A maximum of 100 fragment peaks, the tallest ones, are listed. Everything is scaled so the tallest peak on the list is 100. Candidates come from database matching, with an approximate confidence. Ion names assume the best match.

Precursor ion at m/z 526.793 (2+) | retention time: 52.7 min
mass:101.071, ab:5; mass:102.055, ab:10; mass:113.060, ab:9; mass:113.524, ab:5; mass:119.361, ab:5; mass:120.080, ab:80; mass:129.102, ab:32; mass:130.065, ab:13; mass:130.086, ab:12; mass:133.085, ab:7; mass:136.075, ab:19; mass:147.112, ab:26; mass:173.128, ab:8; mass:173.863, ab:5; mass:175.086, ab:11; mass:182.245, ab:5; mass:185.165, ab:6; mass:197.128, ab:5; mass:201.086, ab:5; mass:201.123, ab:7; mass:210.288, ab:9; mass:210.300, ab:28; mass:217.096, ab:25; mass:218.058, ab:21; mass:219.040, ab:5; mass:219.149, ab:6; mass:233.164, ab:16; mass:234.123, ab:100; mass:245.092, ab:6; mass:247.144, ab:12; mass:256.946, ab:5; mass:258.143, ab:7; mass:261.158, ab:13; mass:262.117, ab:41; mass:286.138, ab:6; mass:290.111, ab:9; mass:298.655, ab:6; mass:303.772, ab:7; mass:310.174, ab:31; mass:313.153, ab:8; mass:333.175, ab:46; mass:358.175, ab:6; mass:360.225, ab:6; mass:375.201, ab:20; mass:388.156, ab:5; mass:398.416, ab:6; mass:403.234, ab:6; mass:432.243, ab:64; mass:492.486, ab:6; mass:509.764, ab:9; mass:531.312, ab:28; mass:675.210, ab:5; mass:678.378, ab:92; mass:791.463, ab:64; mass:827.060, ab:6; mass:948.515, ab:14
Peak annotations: 147.112: y1 | 333.175: y3 | 432.243: y4 | 531.312: y5 | 678.378: y6 | 791.463: y7 | 262.117: b2 | 375.201: b3 | 129.102: y1-H2O | 130.086: y1-NH3 | 258.143: y2-H2O | 245.092: b2-NH3 | 358.175: b3-NH3 | 234.123: a2 | 219.149: internal-FV-CO | 233.164: internal-FI-CO | 247.144: internal-FV | 261.158: internal-FI | 286.138: internal-VGE | 360.225: internal-IFV | 403.234: internal-FVVG | 102.055: E immonium | 120.080: F immonium
Leading candidate: NFIFVVGEK (99%)
Modified residues: none
Calculated monoisotopic mass: 1051.5702 Da
Matched intensity: 69%
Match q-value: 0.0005
Residues whose order the peaks leave open: N1-F2, G7-E8

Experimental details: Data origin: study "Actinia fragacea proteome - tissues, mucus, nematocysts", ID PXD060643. The sample was taken from Actinia fragacea. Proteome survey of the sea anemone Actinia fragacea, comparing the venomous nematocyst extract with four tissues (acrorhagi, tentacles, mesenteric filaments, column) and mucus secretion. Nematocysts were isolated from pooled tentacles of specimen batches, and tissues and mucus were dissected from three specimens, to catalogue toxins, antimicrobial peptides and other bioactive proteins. Sample conditions: extract: SDT buffer protein extract, trypsin digest. enzyme=trypsin. Mass spectrometer used: Q Exactive HF.